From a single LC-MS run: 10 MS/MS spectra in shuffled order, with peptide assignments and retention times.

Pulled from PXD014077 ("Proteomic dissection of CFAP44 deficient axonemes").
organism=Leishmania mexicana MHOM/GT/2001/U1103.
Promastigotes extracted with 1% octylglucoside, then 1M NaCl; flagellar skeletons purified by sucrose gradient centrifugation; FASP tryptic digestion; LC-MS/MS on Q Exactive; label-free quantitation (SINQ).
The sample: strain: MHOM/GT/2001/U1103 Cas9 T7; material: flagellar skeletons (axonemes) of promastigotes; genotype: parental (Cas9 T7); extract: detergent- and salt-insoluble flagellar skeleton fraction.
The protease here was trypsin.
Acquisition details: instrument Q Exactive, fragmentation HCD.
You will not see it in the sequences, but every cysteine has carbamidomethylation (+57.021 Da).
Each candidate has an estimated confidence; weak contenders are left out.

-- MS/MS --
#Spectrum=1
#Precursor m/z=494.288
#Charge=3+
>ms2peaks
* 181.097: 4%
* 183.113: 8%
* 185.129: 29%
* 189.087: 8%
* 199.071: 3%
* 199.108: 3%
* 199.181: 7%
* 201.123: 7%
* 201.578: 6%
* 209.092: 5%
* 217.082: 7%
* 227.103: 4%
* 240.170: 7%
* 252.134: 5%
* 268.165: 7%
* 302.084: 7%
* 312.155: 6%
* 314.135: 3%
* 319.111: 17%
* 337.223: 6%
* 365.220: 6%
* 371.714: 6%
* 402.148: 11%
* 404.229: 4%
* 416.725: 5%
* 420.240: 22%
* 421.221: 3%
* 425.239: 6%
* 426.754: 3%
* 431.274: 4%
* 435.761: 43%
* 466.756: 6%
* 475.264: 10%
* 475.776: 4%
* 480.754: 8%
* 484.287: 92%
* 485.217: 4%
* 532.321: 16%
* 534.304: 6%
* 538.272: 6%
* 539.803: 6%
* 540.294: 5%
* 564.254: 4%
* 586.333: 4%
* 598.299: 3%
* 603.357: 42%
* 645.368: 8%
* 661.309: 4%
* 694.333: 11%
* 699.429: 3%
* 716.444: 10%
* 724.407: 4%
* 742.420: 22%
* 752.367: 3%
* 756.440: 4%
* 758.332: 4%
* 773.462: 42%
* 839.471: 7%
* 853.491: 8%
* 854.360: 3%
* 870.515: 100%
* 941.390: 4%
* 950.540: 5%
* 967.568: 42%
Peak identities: 431.274 y3+ +QRK; 532.321 y4+ +T; 603.357 y5+ +A; 716.444 y6+ +I; 773.462 y7+ +G; 870.515 y8+ +P; 435.761 y8++; 967.568 y9+ +P; 484.287 y9++; 185.129 b2+ +AL; 586.333 y5-NH3+; 756.440 y7-NH3+; 853.491 y8-NH3+; 426.754 y8-H2O++; 950.540 y9-NH3+; 475.776 y9-NH3++; 539.803 y10-H2O++; 540.294 y10-NH3++; 183.113 internal LS-H2O; 189.087 internal SE-CO; 199.071 internal SE-H2O; 199.108 internal EP-CO; 201.123 internal LS; 209.092 internal EP-H2O; 217.082 internal SE; 227.103 internal EP; 252.134 internal PPG; 268.165 internal PGI; 314.135 internal SEP; 365.220 internal PPGI
Candidate peptides:
#1 ALLSEPPGIATQRK - firm, 99%
tR = 37.9 min

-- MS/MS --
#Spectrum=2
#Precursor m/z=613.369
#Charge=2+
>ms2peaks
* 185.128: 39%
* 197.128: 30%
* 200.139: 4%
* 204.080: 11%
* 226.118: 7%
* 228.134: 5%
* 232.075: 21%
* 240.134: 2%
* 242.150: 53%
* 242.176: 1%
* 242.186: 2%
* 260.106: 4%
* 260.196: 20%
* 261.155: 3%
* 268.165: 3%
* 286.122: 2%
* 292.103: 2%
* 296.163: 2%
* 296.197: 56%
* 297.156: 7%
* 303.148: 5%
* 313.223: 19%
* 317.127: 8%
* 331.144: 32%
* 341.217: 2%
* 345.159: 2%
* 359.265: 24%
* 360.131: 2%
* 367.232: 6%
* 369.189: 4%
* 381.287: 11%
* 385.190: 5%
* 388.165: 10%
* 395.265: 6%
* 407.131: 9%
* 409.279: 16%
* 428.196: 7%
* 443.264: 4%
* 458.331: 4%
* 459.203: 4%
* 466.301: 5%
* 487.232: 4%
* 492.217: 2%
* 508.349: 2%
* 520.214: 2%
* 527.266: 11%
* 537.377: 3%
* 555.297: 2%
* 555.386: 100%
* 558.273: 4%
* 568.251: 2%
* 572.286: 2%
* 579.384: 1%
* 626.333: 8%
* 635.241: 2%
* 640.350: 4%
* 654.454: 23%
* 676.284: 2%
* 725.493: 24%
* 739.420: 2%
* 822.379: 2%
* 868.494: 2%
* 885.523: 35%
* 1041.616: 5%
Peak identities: 260.196 y2+ +LK; 359.265 y3+ +V; 458.331 y4+ +V; 555.386 y5+ +P; 654.454 y6+ +V; 725.493 y7+ +A; 885.523 y8+ +C; 443.264 y8++; 1041.616 y10+ +GV; 185.128 b2+ +LA; 242.150 b3+ +G; 341.217 b4+ +V; 572.286 b6+ +CA; 242.186 y2-H2O+; 868.494 y8-NH3+; 313.223 a4+; 197.128 internal VP; 204.080 internal CA-CO; 228.134 internal AGV; 232.075 internal CA; 260.106 internal VC; 268.165 internal AVP; 296.197 internal VPV; 317.127 internal GVC; 331.144 internal VCA; 367.232 internal AVPV; 388.165 internal AGVC; 395.265 internal VPVV; 409.279 internal PVVL; 428.196 internal CAVP
Candidate peptides:
#1 LAGVCAVPVVLK - firm, 99%
tR = 54.1 min

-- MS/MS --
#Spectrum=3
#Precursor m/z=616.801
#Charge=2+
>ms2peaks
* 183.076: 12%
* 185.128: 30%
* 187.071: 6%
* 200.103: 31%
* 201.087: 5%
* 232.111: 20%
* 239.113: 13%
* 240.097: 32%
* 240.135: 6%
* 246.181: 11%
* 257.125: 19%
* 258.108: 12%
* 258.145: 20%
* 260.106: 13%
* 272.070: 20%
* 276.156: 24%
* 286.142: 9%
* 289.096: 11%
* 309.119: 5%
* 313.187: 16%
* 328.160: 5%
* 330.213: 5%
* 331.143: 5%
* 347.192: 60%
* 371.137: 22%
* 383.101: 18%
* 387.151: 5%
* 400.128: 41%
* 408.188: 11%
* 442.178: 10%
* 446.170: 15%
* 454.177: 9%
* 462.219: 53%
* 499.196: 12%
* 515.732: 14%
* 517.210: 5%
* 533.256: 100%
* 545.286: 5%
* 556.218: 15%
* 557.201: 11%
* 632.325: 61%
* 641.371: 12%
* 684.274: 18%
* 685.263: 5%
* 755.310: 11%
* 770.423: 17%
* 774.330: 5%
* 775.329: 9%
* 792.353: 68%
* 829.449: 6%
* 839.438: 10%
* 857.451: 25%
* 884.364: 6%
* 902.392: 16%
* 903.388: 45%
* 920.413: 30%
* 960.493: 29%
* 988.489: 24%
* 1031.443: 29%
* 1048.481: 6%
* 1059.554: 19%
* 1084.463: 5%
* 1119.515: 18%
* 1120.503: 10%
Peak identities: 276.156 y2+ +EK; 347.192 y3+ +A; 462.219 y4+ +D; 533.256 y5+ +A; 632.325 y6+ +V; 792.353 y7+ +C; 920.413 y8+ +Q; 1048.481 y9+ +Q; 1119.515 y10+ +A; 185.128 b2+ +IA; 313.187 b3+ +Q; 258.145 y2-H2O+; 775.329 y7-NH3+; 903.388 y8-NH3+; 1031.443 y9-NH3+; 515.732 y9-H2O++; 183.076 internal AE-H2O; 187.071 internal AD; 200.103 internal AQ; 201.087 internal AE; 232.111 internal CV-CO; 257.125 internal QQ; 258.108 internal ADA; 260.106 internal CV; 286.142 internal VAD; 289.096 internal QC; 328.160 internal AQQ; 331.143 internal CVA; 387.151 internal ADAE; 446.170 internal CVAD
Candidate peptides:
#1 IAQQCVADAEK - firm, 99%
tR = 18.7 min

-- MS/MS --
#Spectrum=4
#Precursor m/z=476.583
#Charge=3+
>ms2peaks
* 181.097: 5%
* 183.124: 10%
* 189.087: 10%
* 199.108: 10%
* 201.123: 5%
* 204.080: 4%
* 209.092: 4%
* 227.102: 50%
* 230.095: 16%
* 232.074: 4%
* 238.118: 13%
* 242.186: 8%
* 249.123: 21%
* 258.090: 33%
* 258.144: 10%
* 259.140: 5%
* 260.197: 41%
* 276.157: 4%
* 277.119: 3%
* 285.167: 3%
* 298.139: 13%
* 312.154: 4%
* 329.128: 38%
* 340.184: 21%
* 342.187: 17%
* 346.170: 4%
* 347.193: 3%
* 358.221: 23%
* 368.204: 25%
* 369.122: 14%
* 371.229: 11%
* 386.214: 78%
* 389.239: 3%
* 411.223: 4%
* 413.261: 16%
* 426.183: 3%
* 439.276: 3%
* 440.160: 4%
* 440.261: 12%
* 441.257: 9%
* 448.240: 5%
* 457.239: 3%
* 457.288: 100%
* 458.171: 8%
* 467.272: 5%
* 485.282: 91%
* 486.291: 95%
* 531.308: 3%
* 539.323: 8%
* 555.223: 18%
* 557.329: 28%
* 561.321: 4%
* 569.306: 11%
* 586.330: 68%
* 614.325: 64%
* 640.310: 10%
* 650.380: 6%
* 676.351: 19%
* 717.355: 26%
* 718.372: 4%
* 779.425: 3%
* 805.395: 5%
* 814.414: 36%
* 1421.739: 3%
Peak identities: 260.197 y2+ +LK; 389.239 y3+ +E; 486.291 y4+ +P; 557.329 y5+ +A; 717.355 y6+ +C; 814.414 y7+ +P; 285.167 b3+ +RAG; 386.214 b4+ +T; 485.282 b5+ +V; 614.325 b6+ +E; 242.186 y2-H2O+; 371.229 y3-H2O+; 539.323 y5-H2O+; 368.204 b4-H2O+; 467.272 b5-H2O+; 358.221 a4+; 457.288 a5+; 586.330 a6+; 199.108 internal EP-CO; 201.123 internal TV; 204.080 internal CA-CO; 209.092 internal EP-H2O; 227.102 internal EP; 230.095 internal PC-CO; 232.074 internal CA; 258.090 internal PC; 258.144 internal GTV; 298.139 internal APE; 329.128 internal PCA; 340.184 internal PEL; 411.223 internal APEL; 426.183 internal PCAP; 458.171 internal EPCA; 555.223 internal PCAPE
Candidate peptides:
#1 RAGTVEPCAPELK - firm, 99%
tR = 27.9 min

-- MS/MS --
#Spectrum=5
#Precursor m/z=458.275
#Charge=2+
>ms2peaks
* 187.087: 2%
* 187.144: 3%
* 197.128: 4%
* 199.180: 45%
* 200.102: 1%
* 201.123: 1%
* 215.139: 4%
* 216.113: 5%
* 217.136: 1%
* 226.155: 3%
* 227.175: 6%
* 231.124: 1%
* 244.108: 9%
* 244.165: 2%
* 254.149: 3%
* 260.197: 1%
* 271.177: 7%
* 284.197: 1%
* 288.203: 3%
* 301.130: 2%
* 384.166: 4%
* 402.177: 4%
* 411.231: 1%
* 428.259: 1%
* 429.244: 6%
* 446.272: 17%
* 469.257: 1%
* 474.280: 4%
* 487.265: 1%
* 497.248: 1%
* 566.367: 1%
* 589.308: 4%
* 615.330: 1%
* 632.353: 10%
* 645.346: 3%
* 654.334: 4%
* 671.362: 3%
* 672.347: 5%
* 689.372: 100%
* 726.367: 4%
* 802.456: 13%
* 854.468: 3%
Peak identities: 288.203 y2+ +IR; 446.272 y4+ +GT; 632.353 y5+ +W; 689.372 y6+ +G; 802.456 y7+ +I; 227.175 b2+ +LI; 284.197 b3+ +G; 271.177 y2-NH3+; 428.259 y4-H2O+; 429.244 y4-NH3+; 615.330 y5-NH3+; 671.362 y6-H2O+; 672.347 y6-NH3+; 199.180 a2+; 187.144 internal TI-CO; 197.128 internal TI-H2O; 215.139 internal TI; 216.113 internal GW-CO; 244.108 internal GW; 301.130 internal GWG; 402.177 internal GWGT
Candidate peptides:
#1 LIGWGTIR - firm, 99%
tR = 53.1 min

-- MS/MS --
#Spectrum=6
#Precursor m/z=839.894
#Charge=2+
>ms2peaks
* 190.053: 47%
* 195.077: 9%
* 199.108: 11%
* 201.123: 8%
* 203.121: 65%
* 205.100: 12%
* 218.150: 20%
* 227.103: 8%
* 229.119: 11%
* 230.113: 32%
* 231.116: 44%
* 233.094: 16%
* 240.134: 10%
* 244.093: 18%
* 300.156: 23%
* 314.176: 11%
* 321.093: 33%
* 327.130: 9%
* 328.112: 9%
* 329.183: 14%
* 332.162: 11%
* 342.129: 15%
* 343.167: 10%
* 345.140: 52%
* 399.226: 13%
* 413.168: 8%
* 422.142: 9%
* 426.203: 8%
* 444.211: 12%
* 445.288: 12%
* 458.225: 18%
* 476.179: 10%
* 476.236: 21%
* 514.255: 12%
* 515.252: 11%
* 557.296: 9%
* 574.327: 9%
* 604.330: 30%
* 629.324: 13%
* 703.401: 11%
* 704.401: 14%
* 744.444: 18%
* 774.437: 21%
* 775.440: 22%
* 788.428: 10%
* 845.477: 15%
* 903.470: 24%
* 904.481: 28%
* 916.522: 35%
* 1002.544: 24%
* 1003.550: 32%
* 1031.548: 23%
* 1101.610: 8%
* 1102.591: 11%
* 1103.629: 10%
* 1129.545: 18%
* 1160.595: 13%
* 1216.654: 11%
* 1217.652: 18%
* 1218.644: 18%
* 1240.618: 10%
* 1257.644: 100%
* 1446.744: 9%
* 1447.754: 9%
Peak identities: 445.288 y4+; 574.327 y5+ +E; 845.477 y8+ +TGL; 916.522 y9+ +A; 1031.548 y10+ +D; 1160.595 y11+ +E; 1257.644 y12+ +P; 629.324 y12++; 190.053 b1+ +(ac)-M(ox); 321.093 b2+ +M; 422.142 b3+ +T; 1240.618 y12-NH3+; 230.113 internal ATG; 300.156 internal GLE; 342.129 internal PED; 345.140 internal DATG; 413.168 internal PEDA
Candidate peptides:
#1 (ac)-M(ox)MTPEDATGLEAARK - good, 95%
Looks chimeric with: VMTQDVVEAVKEEAK (2+, m/z 838.43): 218.150 y2+; 231.116 b2+; 332.162 b3+; 476.236 y4+; 604.330 y5+; 703.401 y6+; 774.437 y7+; 1002.544 y9+; 1101.610 y10+
tR = 45.0 min

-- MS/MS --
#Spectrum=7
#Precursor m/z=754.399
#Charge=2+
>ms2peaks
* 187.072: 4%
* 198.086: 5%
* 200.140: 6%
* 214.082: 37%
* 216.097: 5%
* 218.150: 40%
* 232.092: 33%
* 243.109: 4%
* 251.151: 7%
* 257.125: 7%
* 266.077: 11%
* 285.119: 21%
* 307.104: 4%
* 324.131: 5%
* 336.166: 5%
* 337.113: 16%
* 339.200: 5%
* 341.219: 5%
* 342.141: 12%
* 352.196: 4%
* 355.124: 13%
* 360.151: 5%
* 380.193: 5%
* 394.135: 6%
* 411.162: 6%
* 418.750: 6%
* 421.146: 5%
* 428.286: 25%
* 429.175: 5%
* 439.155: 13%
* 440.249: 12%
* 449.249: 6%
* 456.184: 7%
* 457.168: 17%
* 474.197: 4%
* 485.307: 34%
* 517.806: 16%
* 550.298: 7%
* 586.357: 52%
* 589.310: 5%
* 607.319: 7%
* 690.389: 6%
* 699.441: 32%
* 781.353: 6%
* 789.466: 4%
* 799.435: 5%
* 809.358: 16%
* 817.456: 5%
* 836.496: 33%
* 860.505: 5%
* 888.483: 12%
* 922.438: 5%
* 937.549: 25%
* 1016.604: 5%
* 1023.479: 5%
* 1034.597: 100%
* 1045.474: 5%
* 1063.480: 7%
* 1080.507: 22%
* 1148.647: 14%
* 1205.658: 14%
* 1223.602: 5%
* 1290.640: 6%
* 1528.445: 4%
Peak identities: 218.150 y2+ +AK; 428.286 y4+ +PL; 485.307 y5+ +G; 586.357 y6+ +T; 699.441 y7+ +L; 836.496 y8+ +H; 418.750 y8++; 937.549 y9+ +T; 1034.597 y10+ +P; 517.806 y10++; 1148.647 y11+ +N; 1205.658 y12+ +G; 232.092 b3+ +SGS; 360.151 b5+ +AG; 474.197 b6+ +N; 809.358 b9+ +PTH; 922.438 b10+ +L; 1023.479 b11+ +T; 1080.507 b12+ +G; 1290.640 b14+ +PL; 200.140 y2-H2O+; 1016.604 y10-H2O+; 214.082 b3-H2O+; 285.119 b4-H2O+; 342.141 b5-H2O+; 456.184 b6-H2O+; 457.168 b6-NH3+; 1063.480 b12-NH3+; 781.353 a9+; 198.086 internal GSA-H2O; 216.097 internal GSA; 243.109 internal AGN; 251.151 internal HL; 336.166 internal PTH; 339.200 internal GPLA; 352.196 internal THL; 449.249 internal PTHL; 550.298 internal PTHLT; 607.319 internal PTHLTG
Candidate peptides:
#1 SGSAGNPTHLTGPLAK - firm, 99%
tR = 28.9 min

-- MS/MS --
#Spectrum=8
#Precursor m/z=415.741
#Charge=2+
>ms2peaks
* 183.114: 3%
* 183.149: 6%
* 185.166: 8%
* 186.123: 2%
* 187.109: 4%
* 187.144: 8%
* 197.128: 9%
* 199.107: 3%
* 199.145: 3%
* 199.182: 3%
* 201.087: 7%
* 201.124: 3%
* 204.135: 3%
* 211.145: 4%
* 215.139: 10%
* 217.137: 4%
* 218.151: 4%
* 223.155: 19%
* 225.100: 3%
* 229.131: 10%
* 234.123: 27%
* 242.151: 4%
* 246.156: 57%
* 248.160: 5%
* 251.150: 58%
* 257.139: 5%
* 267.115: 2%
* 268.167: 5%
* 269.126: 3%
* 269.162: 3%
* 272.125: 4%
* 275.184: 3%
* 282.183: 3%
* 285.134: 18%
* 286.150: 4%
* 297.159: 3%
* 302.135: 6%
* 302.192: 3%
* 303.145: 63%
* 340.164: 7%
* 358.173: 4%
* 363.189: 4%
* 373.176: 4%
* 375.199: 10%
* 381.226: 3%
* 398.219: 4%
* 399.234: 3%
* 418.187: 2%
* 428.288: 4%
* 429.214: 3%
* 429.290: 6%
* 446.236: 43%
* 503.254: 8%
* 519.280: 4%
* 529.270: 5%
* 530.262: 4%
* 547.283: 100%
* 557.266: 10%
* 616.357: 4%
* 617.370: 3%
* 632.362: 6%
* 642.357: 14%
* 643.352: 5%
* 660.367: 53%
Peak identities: 246.156 y2+ +AR; 375.199 y3+ +E; 446.236 y4+ +A; 547.283 y5+ +T; 660.367 y6+ +L; 229.131 y2-NH3+; 358.173 y3-NH3+; 529.270 y5-H2O+; 530.262 y5-NH3+; 642.357 y6-H2O+; 187.144 internal LT-CO; 197.128 internal LT-H2O; 201.087 internal AE; 215.139 internal LT; 272.125 internal AEA; 302.135 internal TAE
Candidate peptides:
#1 GLLTAEAR - firm, 99%
tR = 30.4 min

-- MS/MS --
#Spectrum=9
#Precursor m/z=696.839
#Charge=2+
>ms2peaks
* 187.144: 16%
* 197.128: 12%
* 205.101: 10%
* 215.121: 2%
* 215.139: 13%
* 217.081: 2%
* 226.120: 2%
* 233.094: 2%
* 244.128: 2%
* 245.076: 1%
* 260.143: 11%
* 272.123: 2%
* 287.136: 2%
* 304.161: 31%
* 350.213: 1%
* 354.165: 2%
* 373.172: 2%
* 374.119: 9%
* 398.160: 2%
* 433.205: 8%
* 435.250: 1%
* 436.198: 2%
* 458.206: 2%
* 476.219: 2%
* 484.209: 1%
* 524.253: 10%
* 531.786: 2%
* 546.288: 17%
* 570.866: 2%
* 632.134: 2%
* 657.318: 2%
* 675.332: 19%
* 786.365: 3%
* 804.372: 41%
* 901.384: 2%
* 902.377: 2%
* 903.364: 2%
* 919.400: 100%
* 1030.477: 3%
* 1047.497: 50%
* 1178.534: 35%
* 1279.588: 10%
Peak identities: 304.161 y2+ +ER; 433.205 y3+ +E; 546.288 y4+ +L; 675.332 y5+ +E; 804.372 y6+ +E; 919.400 y7+ +D; 1047.497 y8+ +K; 524.253 y8++; 1178.534 y9+ +M; 1279.588 y10+ +T; 215.139 b2+ +IT; 287.136 y2-NH3+; 657.318 y5-H2O+; 786.365 y6-H2O+; 901.384 y7-H2O+; 902.377 y7-NH3+; 1030.477 y8-NH3+; 197.128 b2-H2O+; 187.144 a2+; 205.101 internal TM-CO; 217.081 internal DE-CO; 233.094 internal TM; 244.128 internal KD; 245.076 internal DE; 260.143 internal MK; 373.172 internal KDE; 374.119 internal DEE; 476.219 internal TMKD
Candidate peptides:
#1 ITMKDEELEER - firm, 99%
tR = 26.7 min

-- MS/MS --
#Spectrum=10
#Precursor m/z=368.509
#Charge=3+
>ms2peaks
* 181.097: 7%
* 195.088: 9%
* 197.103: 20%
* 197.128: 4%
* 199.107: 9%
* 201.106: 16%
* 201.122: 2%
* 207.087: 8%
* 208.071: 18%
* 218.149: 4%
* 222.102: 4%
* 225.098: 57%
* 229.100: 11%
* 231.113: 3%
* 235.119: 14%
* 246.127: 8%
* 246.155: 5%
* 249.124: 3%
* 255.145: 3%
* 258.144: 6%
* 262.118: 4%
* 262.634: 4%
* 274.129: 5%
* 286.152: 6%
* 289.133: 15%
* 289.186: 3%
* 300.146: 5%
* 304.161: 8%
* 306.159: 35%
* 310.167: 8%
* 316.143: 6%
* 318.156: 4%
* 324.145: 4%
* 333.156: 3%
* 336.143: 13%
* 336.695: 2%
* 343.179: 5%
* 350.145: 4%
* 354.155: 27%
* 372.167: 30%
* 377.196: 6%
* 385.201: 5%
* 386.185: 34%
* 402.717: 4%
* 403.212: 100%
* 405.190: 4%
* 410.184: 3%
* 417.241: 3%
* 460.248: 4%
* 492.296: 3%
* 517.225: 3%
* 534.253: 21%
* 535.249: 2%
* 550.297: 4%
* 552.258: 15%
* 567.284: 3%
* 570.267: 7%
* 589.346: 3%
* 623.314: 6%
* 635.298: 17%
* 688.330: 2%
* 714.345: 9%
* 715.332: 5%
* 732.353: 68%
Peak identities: 306.159 y2+ +MR; 403.212 y3+ +P; 534.253 y4+ +M; 635.298 y5+ +T; 318.156 y5++; 732.353 y6+ +P; 372.167 b3+ +FSH; 570.267 b5+ +PT; 289.133 y2-NH3+; 385.201 y3-H2O+; 386.185 y3-NH3+; 517.225 y4-NH3+; 714.345 y6-H2O+; 715.332 y6-NH3+; 354.155 b3-H2O+; 552.258 b5-H2O+; 181.097 internal PT-H2O; 197.103 internal SH-CO; 199.107 internal PT; 201.106 internal MP-CO; 207.087 internal SH-H2O; 225.098 internal SH; 229.100 internal MP; 235.119 internal HP
Candidate peptides:
#1 FSHPTMPMR - firm, 99%
tR = 30.6 min